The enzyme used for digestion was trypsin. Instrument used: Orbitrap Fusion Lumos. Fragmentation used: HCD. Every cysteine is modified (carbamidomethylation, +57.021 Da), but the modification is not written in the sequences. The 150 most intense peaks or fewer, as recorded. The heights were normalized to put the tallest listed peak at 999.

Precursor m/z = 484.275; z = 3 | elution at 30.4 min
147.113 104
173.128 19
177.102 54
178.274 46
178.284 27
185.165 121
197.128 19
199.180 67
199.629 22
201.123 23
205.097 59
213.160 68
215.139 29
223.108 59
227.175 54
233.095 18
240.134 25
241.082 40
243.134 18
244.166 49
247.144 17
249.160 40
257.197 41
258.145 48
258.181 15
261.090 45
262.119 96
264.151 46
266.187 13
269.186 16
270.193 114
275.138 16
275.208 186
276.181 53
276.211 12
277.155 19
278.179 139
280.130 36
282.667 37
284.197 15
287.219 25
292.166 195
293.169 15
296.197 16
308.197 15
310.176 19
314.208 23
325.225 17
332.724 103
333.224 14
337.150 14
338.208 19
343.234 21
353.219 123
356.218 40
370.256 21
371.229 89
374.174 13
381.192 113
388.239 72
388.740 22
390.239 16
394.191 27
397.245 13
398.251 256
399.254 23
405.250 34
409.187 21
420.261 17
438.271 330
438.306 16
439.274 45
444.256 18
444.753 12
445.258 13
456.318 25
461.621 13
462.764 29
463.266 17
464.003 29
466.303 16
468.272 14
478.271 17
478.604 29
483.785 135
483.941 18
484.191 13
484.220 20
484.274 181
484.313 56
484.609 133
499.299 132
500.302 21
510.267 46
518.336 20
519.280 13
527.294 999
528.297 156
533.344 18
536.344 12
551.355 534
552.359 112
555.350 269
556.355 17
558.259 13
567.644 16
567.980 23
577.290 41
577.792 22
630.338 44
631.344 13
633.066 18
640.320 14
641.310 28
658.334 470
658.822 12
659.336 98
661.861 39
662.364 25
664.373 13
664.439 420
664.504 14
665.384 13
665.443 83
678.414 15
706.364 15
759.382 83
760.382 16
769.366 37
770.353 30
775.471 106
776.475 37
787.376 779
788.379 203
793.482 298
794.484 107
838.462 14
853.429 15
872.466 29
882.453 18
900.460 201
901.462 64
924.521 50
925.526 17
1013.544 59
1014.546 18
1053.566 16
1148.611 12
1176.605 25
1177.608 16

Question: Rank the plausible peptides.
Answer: RLQEMEILYKK - 0.99

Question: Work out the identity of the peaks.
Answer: b_4 at 527.294, b_6 at 787.376, y_4 at 551.355, b_5 at 658.334, y_5 at 664.439, y_3 at 438.271, y_6 at 793.482, b_3 at 398.251, b_6 isotope at 788.379, b_7 at 900.460, internal YK at 292.166, y_2 at 275.208, precursor^3 at 484.274, b_4 isotope at 528.297, precursor^3 isotope at 484.609, a_4 at 499.299, b_2 at 270.193, y_4 isotope at 552.359, y_6 isotope at 794.484, y_6-18 at 775.471, y_1 at 147.113, y_5^2 at 332.724, b_5 isotope at 659.336, y_5 isotope at 665.443, a_6 at 759.382, y_6-18^2 at 388.239, internal IL-28 at 199.180, b_7 isotope at 901.462, b_8 at 1013.544, internal IL at 227.175, y_4^2 at 276.181, y_7 at 924.521, b_4-17 at 510.267, b_4^2 at 264.151, internal EM at 261.090, y_3 isotope at 439.274, a_5 at 630.338, y_2-18 at 257.197, internal EIL at 356.218, internal LY-28 at 249.160, b_6-18 at 769.366, y_6-18 isotope at 776.475, internal LYK at 405.250, b_6-17 at 770.353, precursor-17^3 at 478.604, y_7^2 at 462.764, internal EI-28 at 215.139, a_7 at 872.466, b_5-17 at 641.310, b_6^2 at 394.191, b_9 at 1176.605, b_3 isotope at 399.254, y_6-18^2 isotope at 388.740, b_3^2 at 199.629, a_3 at 370.256, a_4 isotope at 500.302, internal ILYK at 518.336, internal EIL-18 at 338.208, internal LY at 277.155, internal EI at 243.134, b_7-18 at 882.453, internal EM-28 at 233.095, b_8 isotope at 1014.546, y_4-18 at 533.344, precursor-18^3 at 478.271, y_3-18 at 420.261, y_7^2 isotope at 463.266, y_7 isotope at 925.526, a_6 isotope at 760.382, internal ILY at 390.239, y_8 at 1053.566, b_9 isotope at 1177.608, internal YK isotope at 293.169, y_2-17 at 258.181, b_5-18 at 640.320, y_5^2 isotope at 333.224, internal EILY at 519.280, internal MEI at 374.174, a_5 isotope at 631.344, y_6^2 at 397.245, a_9 at 1148.611, y_2 isotope at 276.211

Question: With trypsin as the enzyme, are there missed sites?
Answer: 2 skipped, after R1 and K10.

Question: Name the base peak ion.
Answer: Assignment for m/z 527.294: b_4, i.e. the first 4 residues (RLQE), charge 1+.

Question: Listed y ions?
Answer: y1, y2, y3, y4, y5, y6, y7 and y8.

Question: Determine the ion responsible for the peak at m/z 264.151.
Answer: Ion b_4^2 is the peak at m/z 264.151: the first 4 residues (RLQE), charge 2+.